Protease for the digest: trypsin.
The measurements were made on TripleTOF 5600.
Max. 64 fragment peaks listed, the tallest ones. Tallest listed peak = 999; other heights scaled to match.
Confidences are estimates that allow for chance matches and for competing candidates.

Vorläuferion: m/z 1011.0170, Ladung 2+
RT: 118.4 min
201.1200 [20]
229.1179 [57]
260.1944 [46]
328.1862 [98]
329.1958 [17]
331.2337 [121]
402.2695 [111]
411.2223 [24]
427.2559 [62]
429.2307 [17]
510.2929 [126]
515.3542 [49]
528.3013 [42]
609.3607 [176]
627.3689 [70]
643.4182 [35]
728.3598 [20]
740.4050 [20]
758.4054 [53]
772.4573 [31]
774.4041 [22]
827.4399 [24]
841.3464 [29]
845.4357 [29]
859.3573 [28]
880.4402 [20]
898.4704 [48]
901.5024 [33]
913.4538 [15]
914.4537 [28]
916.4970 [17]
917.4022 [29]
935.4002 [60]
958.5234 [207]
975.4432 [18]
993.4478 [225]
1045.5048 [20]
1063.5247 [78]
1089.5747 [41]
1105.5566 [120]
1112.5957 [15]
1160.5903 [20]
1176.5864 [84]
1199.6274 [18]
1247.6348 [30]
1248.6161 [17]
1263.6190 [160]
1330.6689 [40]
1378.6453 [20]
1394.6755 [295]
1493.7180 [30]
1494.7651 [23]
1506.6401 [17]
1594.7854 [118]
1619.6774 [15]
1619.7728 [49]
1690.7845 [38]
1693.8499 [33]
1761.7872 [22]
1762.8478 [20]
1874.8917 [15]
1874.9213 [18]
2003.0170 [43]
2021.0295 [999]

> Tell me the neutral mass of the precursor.
2020.019 Da, from (m/z − 1.00728) × 2.

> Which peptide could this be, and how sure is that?
DLVVTVMSAM[+15.9949]GEEQIAALK 99%

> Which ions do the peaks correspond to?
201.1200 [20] [a2]
229.1179 [57] [b2]
260.1944 [46] [y2]
328.1862 [98] [b3]
329.1958 [17] [n/a]
331.2337 [121] [y3]
402.2695 [111] [y4]
411.2223 [24] [n/a]
427.2559 [62] [b4]
429.2307 [17] [n/a]
510.2929 [126] [b5-H2O]
515.3542 [49] [y5]
528.3013 [42] [b5]
609.3607 [176] [b6-H2O]
627.3689 [70] [b6]
643.4182 [35] [y6]
728.3598 [20] [n/a]
740.4050 [20] [b7-H2O]
758.4054 [53] [b7]
772.4573 [31] [y7]
774.4041 [22] [n/a]
827.4399 [24] [b8-H2O]
841.3464 [29] [n/a]
845.4357 [29] [b8]
859.3573 [28] [n/a]
880.4402 [20] [n/a]
898.4704 [48] [b9-H2O]
901.5024 [33] [y8]
913.4538 [15] [n/a]
914.4537 [28] [n/a]
916.4970 [17] [b9]
917.4022 [29] [n/a]
935.4002 [60] [n/a]
958.5234 [207] [y9]
975.4432 [18] [n/a]
993.4478 [225] [n/a]
1045.5048 [20] [b10-H2O]
1063.5247 [78] [b10]
1089.5747 [41] [n/a]
1105.5566 [120] [y10]
1112.5957 [15] [y11-CH4SO]
1160.5903 [20] [n/a]
1176.5864 [84] [y11]
1199.6274 [18] [y12-CH4SO]
1247.6348 [30] [n/a]
1248.6161 [17] [n/a]
1263.6190 [160] [y12]
1330.6689 [40] [y13-CH4SO]
1378.6453 [20] [b13]
1394.6755 [295] [y13]
1493.7180 [30] [y14]
1494.7651 [23] [n/a]
1506.6401 [17] [n/a]
1594.7854 [118] [y15]
1619.6774 [15] [n/a]
1619.7728 [49] [b15]
1690.7845 [38] [b16]
1693.8499 [33] [y16]
1761.7872 [22] [n/a]
1762.8478 [20] [n/a]
1874.8917 [15] [n/a]
1874.9213 [18] [b18]
2003.0170 [43] [n/a]
2021.0295 [999] [precursor]

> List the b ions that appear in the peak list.
b2, b3, b4, b5, b6, b7, b8, b9, b10, b13, b15, b16 and b18.

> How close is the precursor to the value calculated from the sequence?
Calculated m/z: 1011.0183; error: -1.3 ppm.

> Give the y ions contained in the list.
y2, y3, y4, y5, y6, y7, y8, y9, y10, y11, y12, y13, y14, y15 and y16.